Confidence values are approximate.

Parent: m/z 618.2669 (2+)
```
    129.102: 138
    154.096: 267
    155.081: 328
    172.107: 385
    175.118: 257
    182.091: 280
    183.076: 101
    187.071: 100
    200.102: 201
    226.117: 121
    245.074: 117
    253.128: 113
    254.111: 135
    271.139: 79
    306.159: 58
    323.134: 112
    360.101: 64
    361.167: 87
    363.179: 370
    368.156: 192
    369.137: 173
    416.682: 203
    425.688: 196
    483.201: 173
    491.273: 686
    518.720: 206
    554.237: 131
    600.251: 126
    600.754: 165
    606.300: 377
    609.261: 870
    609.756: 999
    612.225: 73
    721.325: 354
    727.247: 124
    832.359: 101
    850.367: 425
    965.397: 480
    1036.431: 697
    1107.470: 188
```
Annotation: [(609.756, "parent-NH3++"), (609.261, "parent-H2O++"), (1036.431, "y(9)+"), (491.273, "y(4)+"), (965.397, "y(8)+"), (850.367, "y(7)+"), (172.107, "a(2)+"), (606.300, "y(5)+"), (363.179, "y(3)+"), (721.325, "y(6)+"), (182.091, "b(2)-H2O+"), (175.118, "y(1)+"), (518.720, "y(9)++"), (416.682, "y(7)-H2O++"), (200.102, "b(2)+"), (425.688, "y(7)++"), (368.156, "b(4)-H2O+"), (1107.470, "y(10)+"), (483.201, "y(8)++"), (369.137, "b(4)-NH3+"), (254.111, "b(3)-NH3+"), (554.237, "y(10)++"), (727.247, "b(7)-H2O+"), (245.074, "int. DE"), (253.128, "b(3)-H2O+"), (183.076, "b(2)-NH3+"), (832.359, "y(7)-H2O+"), (187.071, "int. AD"), (361.167, "y(6)++"), (271.139, "b(3)+"), (612.225, "b(6)-H2O+"), (360.101, "int. DED"), (306.159, "y(2)+")]
Shortlist:
1. QAADEDDKGMR (confidence 99%)
Chemical formula: C47H78N16O21S; Cleavages seen: 10 of 10; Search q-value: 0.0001; From protein: Protein PRRC2A (PRRC2A, P48634); Position in protein: 812-822; Species: Homo sapiens; Order taken from the database: none

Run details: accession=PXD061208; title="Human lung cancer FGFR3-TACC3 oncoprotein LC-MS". Species sampled: Homo sapiens. Digestion: trypsin. MS/MS on Orbitrap Exploris 480, fragmentation by HCD.